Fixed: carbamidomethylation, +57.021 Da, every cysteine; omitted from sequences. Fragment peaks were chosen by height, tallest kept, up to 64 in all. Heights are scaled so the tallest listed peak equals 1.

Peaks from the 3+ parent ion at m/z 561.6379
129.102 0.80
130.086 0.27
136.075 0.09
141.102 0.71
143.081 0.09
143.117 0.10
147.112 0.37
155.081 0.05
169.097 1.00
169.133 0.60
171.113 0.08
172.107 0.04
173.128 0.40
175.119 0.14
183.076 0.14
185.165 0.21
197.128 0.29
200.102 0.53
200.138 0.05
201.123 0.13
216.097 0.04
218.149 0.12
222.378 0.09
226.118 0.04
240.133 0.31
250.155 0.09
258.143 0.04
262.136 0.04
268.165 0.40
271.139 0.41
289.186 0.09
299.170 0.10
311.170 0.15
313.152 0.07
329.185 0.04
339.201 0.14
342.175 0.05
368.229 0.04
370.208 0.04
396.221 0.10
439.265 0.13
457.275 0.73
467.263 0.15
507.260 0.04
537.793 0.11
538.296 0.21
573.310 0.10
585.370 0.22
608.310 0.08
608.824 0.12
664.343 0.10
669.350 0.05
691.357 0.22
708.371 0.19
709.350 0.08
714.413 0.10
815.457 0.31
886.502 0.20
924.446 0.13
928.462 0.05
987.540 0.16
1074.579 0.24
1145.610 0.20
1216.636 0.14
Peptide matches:
- APVAQAASTATEKPAAAK: 99%
Modified residues: none
Elemental formula: C72H123N21O25
Theoretical neutral mass: 1681.8999 Da
Precursor error: -4.8 ppm
Share of listed intensity explained: 84%
Bond coverage: 15 of 17
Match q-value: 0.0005
Taxon: Mus musculus
Peptide ends: one end was not made by the enzyme
Stretches of unproven order: A1-P2, P14-A15
Peaks accounted for: {"y1-H2O": 129.102, "y1-NH3": 130.086, "a2": 141.102, "AA internal": 143.081, "VA-CO internal": 143.117, "y1": 147.112, "b2": 169.097, "PV-CO internal": 169.133, "VA internal": 171.113, "AQ-CO internal": 172.107, "PV internal": 197.128, "AQ internal": 200.102, "y2-H2O": 200.138, "y2-NH3": 201.123, "y2": 218.149, "PAA internal": 240.133, "b3-H2O": 250.155, "EK internal": 258.143, "b3": 268.165, "AQA internal": 271.139, "y3": 289.186, "VAQ internal": 299.170, "PAAA internal": 311.170, "b4": 339.201, "AQAA internal": 342.175, "KPAA internal": 368.229, "VAQA internal": 370.208, "PVAQ internal": 396.221, "a5": 439.265, "y5": 457.275, "b5": 467.263, "y11++": 537.793, "b6": 538.296, "y12++": 573.310, "y6": 585.370, "y13++": 608.824, "y14-NH3++": 664.343, "y15++": 708.371, "y7": 714.413, "y8": 815.457, "y9": 886.502, "y10": 987.540, "y11": 1074.579, "y12": 1145.610, "y13": 1216.636}

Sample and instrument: The sample material stems from Mus musculus. Sample conditions: material: male germ cells; fraction: fraction 2. Enzymatic digestion was performed using trypsin. Tandem mass spectra were obtained on Q Exactive HF by means of HCD fragmentation.